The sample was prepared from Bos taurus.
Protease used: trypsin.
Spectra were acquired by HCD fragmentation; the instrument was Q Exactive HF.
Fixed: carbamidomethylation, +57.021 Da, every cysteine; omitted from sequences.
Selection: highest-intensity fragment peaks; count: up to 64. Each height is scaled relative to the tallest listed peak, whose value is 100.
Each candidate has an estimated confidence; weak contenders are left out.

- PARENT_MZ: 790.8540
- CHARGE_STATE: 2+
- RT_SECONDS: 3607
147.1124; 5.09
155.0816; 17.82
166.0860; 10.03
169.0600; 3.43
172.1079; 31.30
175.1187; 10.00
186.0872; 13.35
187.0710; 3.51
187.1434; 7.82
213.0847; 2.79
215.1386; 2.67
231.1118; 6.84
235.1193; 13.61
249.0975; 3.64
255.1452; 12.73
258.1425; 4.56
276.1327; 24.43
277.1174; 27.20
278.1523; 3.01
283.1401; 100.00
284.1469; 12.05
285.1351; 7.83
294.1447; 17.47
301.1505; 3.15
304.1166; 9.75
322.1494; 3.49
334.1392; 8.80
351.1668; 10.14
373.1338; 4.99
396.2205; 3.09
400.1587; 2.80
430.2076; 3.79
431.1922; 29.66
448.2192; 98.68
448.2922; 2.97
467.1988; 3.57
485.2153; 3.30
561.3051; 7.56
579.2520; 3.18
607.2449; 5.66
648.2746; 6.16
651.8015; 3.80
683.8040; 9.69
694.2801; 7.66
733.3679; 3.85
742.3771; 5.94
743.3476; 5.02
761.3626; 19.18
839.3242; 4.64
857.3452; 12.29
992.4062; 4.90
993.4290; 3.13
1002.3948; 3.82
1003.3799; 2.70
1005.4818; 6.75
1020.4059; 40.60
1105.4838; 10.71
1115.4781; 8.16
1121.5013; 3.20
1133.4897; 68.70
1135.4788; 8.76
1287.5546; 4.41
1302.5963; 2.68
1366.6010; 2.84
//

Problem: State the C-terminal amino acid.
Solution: F, that is, phenylalanine.

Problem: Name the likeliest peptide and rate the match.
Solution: AGEDPHSYYLPGQF (very high, 99%)

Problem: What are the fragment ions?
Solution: y1 (166.0860) | y2 (294.1447) | y3 (351.1668) | y4 (448.2192) | y5 (561.3051) | b4 (373.1338) | b6 (607.2449) | b7 (694.2801) | b8 (857.3452) | b9 (1020.4059) | b10 (1133.4897) | b12 (1287.5546) | y2-H2O (276.1327) | y2-NH3 (277.1174) | y3-NH3 (334.1392) | y4-H2O (430.2076) | y4-NH3 (431.1922) | b8-H2O (839.3242) | b9-H2O (1002.3948) | b10-H2O (1115.4781) | a6 (579.2520) | a9 (992.4062) | int PG (155.0816) | int GE-H2O (169.0600) | int GQ (186.0872) | int GE (187.0710) | int DP (213.0847) | int PH (235.1193) | int PGQ (283.1401) | int PHS (322.1494) | int PHSY (485.2153) | int PHSYY (648.2746) | int PHSYYL (761.3626)

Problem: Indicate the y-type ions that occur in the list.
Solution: y1, y2, y3, y4 and y5.

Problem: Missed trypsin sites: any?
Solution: Zero.

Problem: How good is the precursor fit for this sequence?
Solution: Since the calculated m/z is 790.8544, the error works out to -0.6 ppm.